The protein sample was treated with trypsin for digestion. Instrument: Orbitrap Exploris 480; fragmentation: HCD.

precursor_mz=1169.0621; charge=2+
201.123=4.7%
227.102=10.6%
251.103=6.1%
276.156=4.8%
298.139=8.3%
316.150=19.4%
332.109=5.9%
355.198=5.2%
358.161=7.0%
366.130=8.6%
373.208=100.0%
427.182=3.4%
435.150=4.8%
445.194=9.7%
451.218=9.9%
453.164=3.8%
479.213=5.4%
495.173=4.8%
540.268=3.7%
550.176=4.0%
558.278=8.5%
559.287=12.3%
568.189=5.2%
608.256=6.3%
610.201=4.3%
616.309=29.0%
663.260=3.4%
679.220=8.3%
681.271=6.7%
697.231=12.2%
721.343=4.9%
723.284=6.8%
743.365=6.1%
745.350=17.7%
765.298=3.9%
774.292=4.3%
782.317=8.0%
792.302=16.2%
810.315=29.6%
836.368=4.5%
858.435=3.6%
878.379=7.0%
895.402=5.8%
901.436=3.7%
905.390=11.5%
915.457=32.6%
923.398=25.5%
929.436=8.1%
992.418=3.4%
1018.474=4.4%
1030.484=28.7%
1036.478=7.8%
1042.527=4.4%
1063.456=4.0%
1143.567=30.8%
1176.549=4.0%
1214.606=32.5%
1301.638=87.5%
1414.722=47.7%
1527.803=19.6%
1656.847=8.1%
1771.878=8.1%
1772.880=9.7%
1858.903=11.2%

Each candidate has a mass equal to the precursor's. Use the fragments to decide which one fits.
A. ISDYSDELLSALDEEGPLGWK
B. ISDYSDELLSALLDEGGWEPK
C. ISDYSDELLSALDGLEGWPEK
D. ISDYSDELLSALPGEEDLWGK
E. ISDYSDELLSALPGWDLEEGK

C

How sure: 0.99
Explained peaks:
- 201.12: b2
- 227.10: internal PE
- 251.10: internal YS
- 276.16: y2
- 298.14: b3-H2O
- 316.15: b3
- 332.11: internal SDE
- 355.20: y3-H2O
- 358.16: internal DEL
- 366.13: internal SDY
- 373.21: y3
- 445.19: internal SDEL
- 451.22: a4
- 453.16: internal SDYS
- 479.21: b4
- 495.17: internal YSDE
- 559.29: y4
- 616.31: y5
- 663.26: b6-H2O
- 681.27: b6
- 745.35: y6
- 782.32: a7
- 792.30: b7-H2O
- 810.32: b7
- 858.44: y7
- 895.40: a8
- 905.39: b8-H2O
- 915.46: y8
- 923.40: b8
- 1018.47: b9-H2O
- 1030.48: y9
- 1036.48: b9
- 1143.57: y10
- 1176.55: b11-H2O
- 1214.61: y11
- 1301.64: y12
- 1414.72: y13
- 1527.80: y14
- 1656.85: y15
- 1771.88: y16
- 1772.88: y16 13C
- 1858.90: y17